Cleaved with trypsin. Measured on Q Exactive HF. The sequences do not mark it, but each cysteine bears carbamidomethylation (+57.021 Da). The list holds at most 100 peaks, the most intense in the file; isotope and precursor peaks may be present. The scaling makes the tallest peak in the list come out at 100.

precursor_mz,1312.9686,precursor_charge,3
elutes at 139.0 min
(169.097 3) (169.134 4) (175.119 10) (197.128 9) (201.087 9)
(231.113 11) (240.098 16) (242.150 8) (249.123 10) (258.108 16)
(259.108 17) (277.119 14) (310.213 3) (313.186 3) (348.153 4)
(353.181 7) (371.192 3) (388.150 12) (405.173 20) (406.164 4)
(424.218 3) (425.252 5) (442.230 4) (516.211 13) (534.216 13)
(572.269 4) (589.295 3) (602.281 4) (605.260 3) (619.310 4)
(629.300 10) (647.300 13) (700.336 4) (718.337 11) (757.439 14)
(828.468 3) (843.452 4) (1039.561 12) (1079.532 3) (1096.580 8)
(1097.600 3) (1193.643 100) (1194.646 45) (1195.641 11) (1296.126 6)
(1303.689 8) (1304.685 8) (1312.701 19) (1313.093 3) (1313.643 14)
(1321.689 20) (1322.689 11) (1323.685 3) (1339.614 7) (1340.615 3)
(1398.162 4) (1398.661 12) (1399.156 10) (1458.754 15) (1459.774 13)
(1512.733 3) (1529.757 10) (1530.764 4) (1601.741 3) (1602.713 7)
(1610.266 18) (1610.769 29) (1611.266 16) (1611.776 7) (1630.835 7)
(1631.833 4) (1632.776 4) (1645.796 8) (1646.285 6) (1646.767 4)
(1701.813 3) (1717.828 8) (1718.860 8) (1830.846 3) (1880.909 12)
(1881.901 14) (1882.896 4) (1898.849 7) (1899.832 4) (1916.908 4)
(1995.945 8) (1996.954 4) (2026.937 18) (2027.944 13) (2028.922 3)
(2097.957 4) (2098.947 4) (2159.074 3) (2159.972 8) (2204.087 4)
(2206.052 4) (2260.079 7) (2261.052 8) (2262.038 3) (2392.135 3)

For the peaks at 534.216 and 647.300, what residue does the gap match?
Between the peaks lies a gap of 113.084, matching leucine or isoleucine (L/I), for which the residue mass is 113.084.

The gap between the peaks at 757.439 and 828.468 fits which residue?
Gap: 71.029 | Match: alanine (A) | Residue mass: 71.037

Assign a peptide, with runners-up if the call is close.
EFEQLAPVLDGFSLMTYDYSTAHQPGPNAPLSWVR
Confidence in the match: 0.99

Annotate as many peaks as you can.
1193.643 is y11, 1194.646 is y11 iso1, 1610.769 is y29^2 iso1, 405.173 is int FEQ, 1321.689 is y12, 1610.266 is y29^2, 259.108 is b2-H2O, 258.108 is int EQ, 1611.266 is y29^2 iso2, 240.098 is int EQ-H2O, 1458.754 is y13, 757.439 is y6, 1881.901 is y17 iso1, 277.119 is b2, 516.211 is b4-H2O, 534.216 is b4, 647.300 is b5, 1039.561 is y9, 388.150 is b3-H2O, 1880.909 is y17, 1398.661 is y25^2 iso1, 1322.689 is y12 iso1, 718.337 is b6, 1195.641 is y11 iso2, 249.123 is a2, 1399.156 is y25^2 iso2, 1529.757 is b14-NH3, 629.300 is b5-H2O, 175.119 is y1, 197.128 is int PV, 1303.689 is y12-H2O, 1995.945 is y18, 1645.796 is y30^2, 242.150 is int QL, 1096.580 is y10, 1304.685 is y12-H2O iso1, 1630.835 is y15, 1611.776 is y29^2 iso3, 2260.079 is y20, 353.181 is int EQL-H2O, 1296.126 is y23^2, 1646.285 is y30^2 iso1, 1996.954 is y18 iso1, 169.134 is int PV-CO, 1398.162 is y25^2, 1530.764 is b14-NH3 iso1, 619.310 is a5, 442.230 is int EQLA, 406.164 is b3, 1631.833 is y15 iso1, 1882.896 is y17 iso2, 700.336 is b6-H2O, 310.213 is int PVL, 828.468 is y7, 313.186 is int QLA, 1601.741 is y29-NH3^2, 371.192 is int EQL, 169.097 is int AP, 1323.685 is y12 iso2